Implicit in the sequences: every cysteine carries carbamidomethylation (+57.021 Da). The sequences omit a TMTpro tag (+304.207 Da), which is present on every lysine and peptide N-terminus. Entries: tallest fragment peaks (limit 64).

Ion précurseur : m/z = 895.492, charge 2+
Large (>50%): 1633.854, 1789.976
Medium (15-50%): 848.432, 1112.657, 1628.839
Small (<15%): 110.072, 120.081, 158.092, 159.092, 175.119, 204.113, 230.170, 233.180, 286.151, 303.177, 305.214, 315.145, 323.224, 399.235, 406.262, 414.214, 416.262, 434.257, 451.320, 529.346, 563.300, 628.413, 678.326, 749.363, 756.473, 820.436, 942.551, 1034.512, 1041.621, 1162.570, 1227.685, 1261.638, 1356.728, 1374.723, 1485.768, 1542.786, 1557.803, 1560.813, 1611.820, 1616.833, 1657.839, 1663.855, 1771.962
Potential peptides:
- EEDAVWQVIIGAR (prob. 99%)
Modifications: only the fixed ones
Explained intensity: 60%
Bond coverage: 11 of 12
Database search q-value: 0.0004
Taxon: Python bivittatus
Neutral mass: 1788.969 Da
Labelled peaks: 1789.976 p | 1112.657 y10 | 848.432 b5 | 678.326 b3 | 1356.728 y12 | 175.119 y1 | 1034.512 b6 | 942.551 y8 | 749.363 b4 | 1261.638 b8 | 1227.685 y11 | 1162.570 b7 | 434.257 b1 | 159.092 imm. W | 416.262 y4 | 1041.621 y9 | 303.177 y3 | 529.346 y5 | 305.214 intact tag | 563.300 b2 | 756.473 y7 | 628.413 y6 | 286.151 y3-NH3 | 158.092 y1-NH3 | 414.214 int(VWQ) | 399.235 y4-NH3 | 406.262 a1 | 1374.723 b9 | 820.436 a5

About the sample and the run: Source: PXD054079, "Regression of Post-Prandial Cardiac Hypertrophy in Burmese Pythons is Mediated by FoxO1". The sample was obtained from Python bivittatus. The sample: material: heart ventricle tissue; mixed: pooled feeding timepoints (TMT multiplex). Digestion: trypsin. For these measurements the instrument was Q Exactive HF-X. Fragments with a clear isotope pattern were recalculated as singly charged ions.